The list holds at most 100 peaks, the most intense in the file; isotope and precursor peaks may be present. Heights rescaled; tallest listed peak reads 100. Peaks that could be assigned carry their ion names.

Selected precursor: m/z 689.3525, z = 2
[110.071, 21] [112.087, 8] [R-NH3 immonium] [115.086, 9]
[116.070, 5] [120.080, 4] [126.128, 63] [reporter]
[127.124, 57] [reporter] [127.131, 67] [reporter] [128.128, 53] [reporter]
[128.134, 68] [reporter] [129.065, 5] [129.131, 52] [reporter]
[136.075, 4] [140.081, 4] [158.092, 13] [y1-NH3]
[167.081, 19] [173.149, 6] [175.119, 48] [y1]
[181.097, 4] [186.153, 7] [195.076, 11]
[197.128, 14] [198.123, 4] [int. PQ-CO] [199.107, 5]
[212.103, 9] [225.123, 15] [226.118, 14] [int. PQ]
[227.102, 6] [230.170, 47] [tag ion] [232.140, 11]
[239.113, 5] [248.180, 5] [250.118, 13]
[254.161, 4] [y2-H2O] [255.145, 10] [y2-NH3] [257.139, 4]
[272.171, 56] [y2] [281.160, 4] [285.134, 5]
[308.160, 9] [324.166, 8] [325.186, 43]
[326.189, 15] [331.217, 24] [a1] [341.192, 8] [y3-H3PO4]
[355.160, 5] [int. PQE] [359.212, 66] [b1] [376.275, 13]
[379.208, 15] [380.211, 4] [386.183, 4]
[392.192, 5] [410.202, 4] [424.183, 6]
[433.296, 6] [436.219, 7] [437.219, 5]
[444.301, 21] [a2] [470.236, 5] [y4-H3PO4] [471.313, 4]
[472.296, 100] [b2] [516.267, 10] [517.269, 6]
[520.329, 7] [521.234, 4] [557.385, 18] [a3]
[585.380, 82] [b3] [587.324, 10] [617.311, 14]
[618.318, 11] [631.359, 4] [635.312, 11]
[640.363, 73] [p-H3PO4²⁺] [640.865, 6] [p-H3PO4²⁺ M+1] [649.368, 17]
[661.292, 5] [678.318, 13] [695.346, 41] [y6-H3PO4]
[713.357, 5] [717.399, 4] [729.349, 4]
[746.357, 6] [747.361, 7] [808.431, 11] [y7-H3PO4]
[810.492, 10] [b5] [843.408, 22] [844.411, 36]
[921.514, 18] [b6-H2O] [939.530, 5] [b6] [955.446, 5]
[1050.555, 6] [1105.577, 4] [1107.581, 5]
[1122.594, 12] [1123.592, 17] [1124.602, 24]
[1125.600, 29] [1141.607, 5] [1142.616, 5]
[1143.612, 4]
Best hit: [TMT6plex]-ELIPQES[Phospho]PR
Match confidence: 99%
Modifications: a TMT 6/10/11-plex tag on the N-terminus and phosphorylation on S7
Molecular formula: C54[13C]4H98N14[15N]O21P
Calculated mass: 1376.6904 Da
Intensity explained: 62%
Bond coverage: 7 of 8
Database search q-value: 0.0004
Organism: Homo sapiens
Neutral mass: 1376.690 Da

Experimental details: Organism(s): Homo sapiens. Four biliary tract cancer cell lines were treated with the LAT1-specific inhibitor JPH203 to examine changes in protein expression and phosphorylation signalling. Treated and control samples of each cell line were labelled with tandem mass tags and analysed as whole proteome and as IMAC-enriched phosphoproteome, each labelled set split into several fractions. Conditions of this sample: strain: KKU-055; material: biliary tract cancer cells; extract: IMAC phosphopeptide enrichment. Protease for the digest: trypsin. Acquisition was done on Q Exactive.